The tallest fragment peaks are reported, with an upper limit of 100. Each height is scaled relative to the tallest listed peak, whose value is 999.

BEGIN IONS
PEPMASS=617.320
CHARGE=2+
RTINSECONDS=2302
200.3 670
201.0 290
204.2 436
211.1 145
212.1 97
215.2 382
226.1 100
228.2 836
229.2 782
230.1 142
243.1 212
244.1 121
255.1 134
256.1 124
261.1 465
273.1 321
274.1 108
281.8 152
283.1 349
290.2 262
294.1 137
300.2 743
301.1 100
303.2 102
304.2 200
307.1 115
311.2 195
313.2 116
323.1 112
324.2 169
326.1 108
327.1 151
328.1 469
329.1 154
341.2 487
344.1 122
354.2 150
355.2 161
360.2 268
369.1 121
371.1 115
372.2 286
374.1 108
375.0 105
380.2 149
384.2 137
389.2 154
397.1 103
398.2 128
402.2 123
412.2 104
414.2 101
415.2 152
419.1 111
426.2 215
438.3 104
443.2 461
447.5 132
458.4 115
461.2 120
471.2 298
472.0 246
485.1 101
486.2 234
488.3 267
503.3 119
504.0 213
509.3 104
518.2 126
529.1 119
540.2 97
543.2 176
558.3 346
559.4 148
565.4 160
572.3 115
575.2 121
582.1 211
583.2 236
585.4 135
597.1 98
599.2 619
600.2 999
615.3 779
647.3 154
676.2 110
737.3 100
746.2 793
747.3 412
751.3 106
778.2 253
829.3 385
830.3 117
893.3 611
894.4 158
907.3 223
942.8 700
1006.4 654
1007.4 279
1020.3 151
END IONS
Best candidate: NILM(ox)MGPTGVGK (98%)
Mods: oxidation on M4
Chemical formula: C52H92N14O16S2
Bond coverage: 9 of 11
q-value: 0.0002
Taxon: Bacillus subtilis
Precursor neutral mass: 1232.625 Da
Order taken from the database: N1-I2, G11-K12
Marked peaks: 228.2 is b2; 746.2 is y8; 615.3 is y7; 1006.4 is y10; 893.3 is y9; 341.2 is b3; 204.2 is y2; 747.3 is y8 iso1; 558.3 is y6; 471.2 is b4-NH3; 1007.4 is y10 iso1; 360.2 is y4; 488.3 is b4; 324.2 is b3-NH3; 894.4 is y9 iso1; 559.4 is y6 iso1; 211.1 is b2-NH3; 461.2 is y5; 313.2 is a3; 323.1 is b3-H2O; 676.2 is b6; 303.2 is y3

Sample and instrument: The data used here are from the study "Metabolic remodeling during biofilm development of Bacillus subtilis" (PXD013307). Species: Bacillus subtilis subsp. subtilis NCIB 3610 = ATCC 6051 = DSM 10. Experimental condition: strain: NCIB 3610; material: pellicle biofilm cells; time: 32 h. Digestion enzyme: trypsin. Fragmentation | HCD. Fragment m/z values are accurate only to about 0.5.